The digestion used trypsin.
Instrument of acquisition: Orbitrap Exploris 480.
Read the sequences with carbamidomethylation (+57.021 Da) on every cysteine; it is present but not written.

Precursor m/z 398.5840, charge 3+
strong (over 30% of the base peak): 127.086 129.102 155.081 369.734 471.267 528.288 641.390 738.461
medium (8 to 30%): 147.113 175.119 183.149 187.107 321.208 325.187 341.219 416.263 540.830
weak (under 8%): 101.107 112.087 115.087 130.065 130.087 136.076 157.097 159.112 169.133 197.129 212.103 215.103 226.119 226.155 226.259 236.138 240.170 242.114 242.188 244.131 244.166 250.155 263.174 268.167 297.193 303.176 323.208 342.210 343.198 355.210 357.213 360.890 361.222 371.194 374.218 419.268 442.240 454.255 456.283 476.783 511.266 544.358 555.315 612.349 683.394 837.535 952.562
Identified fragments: {"y1 +R": 175.119, "y3 +QL": 416.263, "y4 +K": 544.358, "y5^2 +P": 321.208, "y6 +P": 738.461, "y6^2": 369.734, "y7 +V": 837.535, "y7^2": 419.268, "y8 +D": 952.562, "y8^2": 476.783, "y9^2 +K": 540.830, "y9^3": 360.890, "b2 +LK": 242.188, "b3 +D": 357.213, "b4 +V": 456.283, "y6-NH3^2": 361.222, "b5-H2O^2": 268.167, "int. PPK": 323.208, "int. KDV": 343.198, "immonium K": 101.107, "immonium R-NH3": 112.087}
Ranked matches:
* LKDVPPKQLR	99%
PTMs: none; Chemical formula: C54H96N16O14; Calculated mass: 1192.7292 Da; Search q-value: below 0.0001; Precursor neutral mass: 1192.730 Da; Order not shown by the fragments: Q8-L9